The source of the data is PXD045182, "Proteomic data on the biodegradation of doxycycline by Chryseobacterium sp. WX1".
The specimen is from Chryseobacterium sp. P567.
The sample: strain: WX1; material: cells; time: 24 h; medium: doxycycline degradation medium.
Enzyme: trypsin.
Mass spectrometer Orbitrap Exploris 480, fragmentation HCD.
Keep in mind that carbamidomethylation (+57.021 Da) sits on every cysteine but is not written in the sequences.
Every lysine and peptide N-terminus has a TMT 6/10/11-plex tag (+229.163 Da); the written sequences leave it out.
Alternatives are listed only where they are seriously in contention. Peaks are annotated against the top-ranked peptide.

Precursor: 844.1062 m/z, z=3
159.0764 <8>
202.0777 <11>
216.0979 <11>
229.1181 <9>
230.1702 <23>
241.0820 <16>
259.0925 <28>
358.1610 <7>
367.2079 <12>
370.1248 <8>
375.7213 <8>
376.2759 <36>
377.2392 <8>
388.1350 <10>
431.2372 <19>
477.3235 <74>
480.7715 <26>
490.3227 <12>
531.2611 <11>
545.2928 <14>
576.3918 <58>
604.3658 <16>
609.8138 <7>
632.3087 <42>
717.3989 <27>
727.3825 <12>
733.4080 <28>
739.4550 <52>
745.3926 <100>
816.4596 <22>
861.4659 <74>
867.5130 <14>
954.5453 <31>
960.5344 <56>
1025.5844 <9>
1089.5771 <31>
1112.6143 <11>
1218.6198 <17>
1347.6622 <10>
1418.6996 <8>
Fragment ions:
ion	m/z
y1 +K	376.28
y2 +T	477.32
y3 +V	576.39
y4 +Y	739.46
y5 +Q	867.51
y6 +S	954.55
y7 +A	1025.58
y8 +S	1112.61
b1 +F	377.24
b2 +I	490.32
b3 +N	604.37
b4 +E	733.41
b5 +Q	861.47
b6 +V	960.53
b7 +E	1089.58
b8 +E	1218.62
b9 +E	1347.66
b10 +A	1418.70
int(AS)	159.08
int(SQ)	216.10
int(VE)	229.12
int(EE-H2O)	241.08
int(EE)	259.09
int(VEE)	358.16
int(EEE-H2O)	370.12
int(EEE)	388.14
tag ion	230.17
Candidate sequences: {"FINEQVEEEASASQYVTK": "very high, 99%"}
PTMs: only the fixed ones
Elemental formula: C106[13C]8H178N24[15N]2O38
Monoisotopic mass: 2529.3004 Da
Error: -1.5 ppm
Matched intensity: 68%
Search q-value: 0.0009
Neutral mass: 2529.297 Da